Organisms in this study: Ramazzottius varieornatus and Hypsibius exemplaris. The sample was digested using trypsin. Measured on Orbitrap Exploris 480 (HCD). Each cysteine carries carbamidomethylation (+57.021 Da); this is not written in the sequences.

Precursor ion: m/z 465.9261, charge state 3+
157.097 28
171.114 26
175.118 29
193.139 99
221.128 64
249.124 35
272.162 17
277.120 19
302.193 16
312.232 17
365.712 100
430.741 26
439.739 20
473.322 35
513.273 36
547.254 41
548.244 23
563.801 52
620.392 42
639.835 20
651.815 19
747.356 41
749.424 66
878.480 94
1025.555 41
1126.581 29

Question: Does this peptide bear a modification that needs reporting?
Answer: Modifications to report: none.

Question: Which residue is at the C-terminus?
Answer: Arginine [R].

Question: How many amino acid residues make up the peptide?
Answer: Residues: 12.

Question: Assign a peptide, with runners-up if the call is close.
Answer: VGLTFEEFGLKR - 99%

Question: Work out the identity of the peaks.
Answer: b2 (157.097), internal-GL (171.114), y1 (175.118), internal-TF-CO (221.128), internal-TF (249.124), internal-GLT (272.162), internal-FE (277.120), y7-H2O++ (430.741), y7++ (439.739), y4 (473.322), y8++ (513.273), y9++ (563.801), y5 (620.392), y11-H2O++ (639.835), y6 (749.424), y7 (878.480), y8 (1025.555), y9 (1126.581)

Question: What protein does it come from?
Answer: RNA helicase (RvY_00717-1, A0A1D1UDR6, Ramazzottius varieornatus), residues 75 to 86.

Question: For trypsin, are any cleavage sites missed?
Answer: 1 missed: after K11.